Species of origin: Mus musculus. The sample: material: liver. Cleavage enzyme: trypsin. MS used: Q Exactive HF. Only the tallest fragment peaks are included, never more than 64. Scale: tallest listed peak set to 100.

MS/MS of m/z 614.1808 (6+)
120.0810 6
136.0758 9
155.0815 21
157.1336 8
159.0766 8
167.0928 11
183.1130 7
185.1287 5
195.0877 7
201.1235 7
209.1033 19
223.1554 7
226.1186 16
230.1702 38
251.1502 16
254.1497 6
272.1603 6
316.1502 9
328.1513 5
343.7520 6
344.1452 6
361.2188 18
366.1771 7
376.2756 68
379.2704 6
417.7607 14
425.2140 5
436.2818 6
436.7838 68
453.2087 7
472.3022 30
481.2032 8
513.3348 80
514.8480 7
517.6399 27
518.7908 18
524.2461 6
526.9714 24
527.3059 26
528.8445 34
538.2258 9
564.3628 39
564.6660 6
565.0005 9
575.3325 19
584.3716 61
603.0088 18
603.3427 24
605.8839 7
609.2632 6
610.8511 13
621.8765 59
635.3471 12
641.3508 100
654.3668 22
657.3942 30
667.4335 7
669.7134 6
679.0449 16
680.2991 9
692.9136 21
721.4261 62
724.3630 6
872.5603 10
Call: (tmt)-K(tmt)VADALAS(fo)AAGHLDDLPGALSALSDLHAHK(tmt)
Chance of being right: 90%
Not ruled out: none found
Modified residues: a TMT 6/10/11-plex tag on the N-terminus, a TMT 6/10/11-plex tag on K1, formylation on S8 and a TMT 6/10/11-plex tag on K30; Explained intensity: 89%; Bond coverage: 23 of 29; Source protein: Hemoglobin subunit alpha (Hba, P01942); Residues: 62-91; Order not shown by the fragments: K1-V2, G11-H12, P17-L20, S24-D25
Peaks accounted for:
| m/z | ion |
|---|---|
| 641.3508 | b15 3+ |
| 513.3348 | y2 |
| 436.7838 | b4 2+ |
| 376.2756 | y1 |
| 721.4261 | y4 |
| 584.3716 | y3 |
| 621.8765 | b8 2+ |
| 564.3628 | b7 2+ |
| 230.1702 | cleaved tag |
| 528.8445 | b6 2+ |
| 657.3942 | b9 2+ |
| 472.3022 | b5 2+ |
| 527.3059 | b12 3+ M+1 |
| 603.3427 | b14 3+ M+1 |
| 526.9714 | b12 3+ |
| 654.3668 | y10 2+ |
| 155.0815 | internal PG |
| 692.9136 | b10 2+ |
| 209.1033 | internal HA |
| 575.3325 | y8 2+ |
| 603.0088 | b14 3+ |
| 518.7908 | y7 2+ |
| 361.2188 | y4 2+ |
| 226.1186 | internal PGA |
| 251.1502 | internal HL |
| 679.0449 | b16 3+ |
| 417.7607 | y5 2+ |
| 610.8511 | y9 2+ |
| 167.0928 | internal GH-CO |
| 872.5603 | b4 |
| 316.1502 | internal LSD |
| 565.0005 | b13 3+ M+1 |
| 157.1336 | internal AL-CO |
| 481.2032 | internal HLDD |
| 159.0766 | internal SA |
| 366.1771 | internal HLD |
| 223.1554 | internal HL-CO |
| 201.1235 | internal LS |
| 453.2087 | internal SDLH |
| 183.1130 | internal LS-H2O |
| 195.0877 | internal GH |
| 344.1452 | internal LDD |
| 272.1603 | internal ALS |
| 564.6660 | b13 3+ |
| 343.7520 | b2 2+ |
| 254.1497 | internal ALS-H2O |
| 379.2704 | b3 2+ |
| 185.1287 | internal AL |